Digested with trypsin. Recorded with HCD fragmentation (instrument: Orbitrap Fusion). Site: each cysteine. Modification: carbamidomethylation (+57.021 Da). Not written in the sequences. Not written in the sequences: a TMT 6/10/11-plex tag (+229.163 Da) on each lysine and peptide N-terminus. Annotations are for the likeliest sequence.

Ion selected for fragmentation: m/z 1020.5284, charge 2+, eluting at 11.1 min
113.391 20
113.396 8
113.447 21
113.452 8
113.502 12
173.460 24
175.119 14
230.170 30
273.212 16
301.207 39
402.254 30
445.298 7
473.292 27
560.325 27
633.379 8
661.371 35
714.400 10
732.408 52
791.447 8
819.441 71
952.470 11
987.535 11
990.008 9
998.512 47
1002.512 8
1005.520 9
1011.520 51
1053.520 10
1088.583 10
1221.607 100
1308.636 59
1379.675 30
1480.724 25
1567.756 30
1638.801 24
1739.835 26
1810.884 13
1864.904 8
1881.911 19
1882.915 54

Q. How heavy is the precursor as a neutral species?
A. Applying (m/z − 1.00728) × 2 yields 2039.042 Da.

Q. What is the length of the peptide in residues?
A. Length: 19 residues.

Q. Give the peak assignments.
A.
y(1) +R	175.119
y(9)	952.470
y(10) +T	1053.520
y(12) +PA	1221.607
y(13) +S	1308.636
y(14) +A	1379.675
y(15) +T	1480.724
y(16) +S	1567.756
y(17) +A	1638.801
y(18) +T	1739.835
b(1) +A	301.207
b(2) +T	402.254
b(3) +A	473.292
b(4) +S	560.325
b(5) +T	661.371
b(6) +A	732.408
b(7) +S	819.441
b(9) +PA	987.535
b(10) +T	1088.583
b(6)-H2O	714.400
a(1)	273.212
a(3)	445.298
a(5)	633.379
a(7)	791.447
precursor-H2O^2	1011.520
cleaved tag	230.170

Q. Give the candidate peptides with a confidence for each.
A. {"ATASTASPATTSTAQSTTR": "99%"}

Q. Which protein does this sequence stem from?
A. Mucin-6 (MUC6, Q6W4X9), residues 1308 to 1326.

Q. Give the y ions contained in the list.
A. y1, y9, y10, y12, y13, y14, y15, y16, y17 and y18.

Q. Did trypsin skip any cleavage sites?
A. No missed cleavages.